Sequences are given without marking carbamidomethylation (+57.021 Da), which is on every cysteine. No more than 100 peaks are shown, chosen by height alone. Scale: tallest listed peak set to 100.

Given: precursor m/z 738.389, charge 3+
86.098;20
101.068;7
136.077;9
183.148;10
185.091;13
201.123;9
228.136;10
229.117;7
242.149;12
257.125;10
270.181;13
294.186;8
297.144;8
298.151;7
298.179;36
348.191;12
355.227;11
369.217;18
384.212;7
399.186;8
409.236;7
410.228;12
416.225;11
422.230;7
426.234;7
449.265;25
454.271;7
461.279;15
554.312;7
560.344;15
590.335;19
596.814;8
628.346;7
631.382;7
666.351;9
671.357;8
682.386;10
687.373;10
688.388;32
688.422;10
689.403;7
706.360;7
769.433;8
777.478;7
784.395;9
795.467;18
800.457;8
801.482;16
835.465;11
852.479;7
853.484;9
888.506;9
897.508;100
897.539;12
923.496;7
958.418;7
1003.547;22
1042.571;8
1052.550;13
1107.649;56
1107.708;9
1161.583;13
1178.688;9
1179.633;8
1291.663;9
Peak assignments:
y3 348.19
y4 461.28
y5 560.34
y6 631.38
y7 688.39
y8 801.48
y9 888.51
y10 1003.55
b2 242.15
b3 355.23
b6 682.39
b7 795.47
b8 852.48
b4-NH3 409.24
b8-NH3 835.47
imm(L/I) 86.10
Rank 1: QLLAQQLGAESADSIGAVLNSK (confident)
Modified residues: none; Formula: C94H161N27O34; Bonds covered: 13 of 21; Source protein: N(6)-adenosine-methyltransferase non-catalytic subunit METTL14 (METTL14, Q9HCE5); Residues: 17-38; Order taken from the database: Q1-L2, A4-Q6, A9-A12, N20-K22

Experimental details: Sample from Homo sapiens. Tryptic digest of 4 µg cell lysate injected directly onto a 2 m, 100 µm i.d. monolithic silica C18 capillary column; 8 h gradient at 500 nL/min; TripleTOF 5600. Conditions of this sample: strain: 201B7 induced pluripotent stem cell line (passage 32); material: cell lysate tryptic digest. For digestion, trypsin was used. Mass spectrometer used: TripleTOF 5600.